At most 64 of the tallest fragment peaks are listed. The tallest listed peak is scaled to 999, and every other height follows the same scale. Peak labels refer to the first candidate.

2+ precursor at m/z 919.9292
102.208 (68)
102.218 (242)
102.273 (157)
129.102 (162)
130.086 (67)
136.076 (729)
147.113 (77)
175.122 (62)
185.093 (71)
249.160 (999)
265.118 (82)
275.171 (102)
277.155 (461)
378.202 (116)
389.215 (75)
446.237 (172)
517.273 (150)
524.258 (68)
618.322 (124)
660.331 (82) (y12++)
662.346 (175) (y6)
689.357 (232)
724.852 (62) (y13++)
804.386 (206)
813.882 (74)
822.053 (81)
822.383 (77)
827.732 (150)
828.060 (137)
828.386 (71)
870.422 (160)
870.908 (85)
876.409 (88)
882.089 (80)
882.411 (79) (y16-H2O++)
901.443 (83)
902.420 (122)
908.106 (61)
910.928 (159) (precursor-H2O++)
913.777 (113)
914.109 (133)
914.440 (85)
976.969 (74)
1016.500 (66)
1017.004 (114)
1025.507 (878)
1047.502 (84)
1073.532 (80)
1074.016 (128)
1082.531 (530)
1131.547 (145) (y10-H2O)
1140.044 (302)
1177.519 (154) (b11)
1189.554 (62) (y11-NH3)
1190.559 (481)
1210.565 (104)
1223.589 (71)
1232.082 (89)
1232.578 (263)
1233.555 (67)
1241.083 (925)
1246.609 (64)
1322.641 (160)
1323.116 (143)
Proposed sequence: GGFEEIGSREDELTGSR
Match probability: 90%
Competing matches: none in contention
Mods: none
Molecular formula: C75H119N23O31
Mass error: -0.2 ppm
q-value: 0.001
Organism: Akkermansia muciniphila
Measured neutral mass: 1837.844 Da
Order not shown by the fragments: G1-E4, I6-D11, E12-R17
Probable second peptide in the scan: LYTTDNPNVLRMEYKDDATAGNGAK/3 at m/z 919.78, with 147.11 (y1), 275.17 (y3), 277.16 (b2), 378.20 (b3), 389.22 (y4), 446.24 (y5), 517.27 (y6), 618.32 (y7), 689.36 (y8), 804.39 (y9), 1047.50 (y11), 1210.57 (y12)

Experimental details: Biological source: Akkermansia muciniphila ATCC BAA-835. Sample conditions: strain: MucT (ATCC BAA-835); material: cells; medium: basal medium; treatment: vehicle control; time: 12 h. Cleavage enzyme: trypsin. The measurements used Orbitrap Exploris 480 as the mass spectrometer and HCD for fragmentation.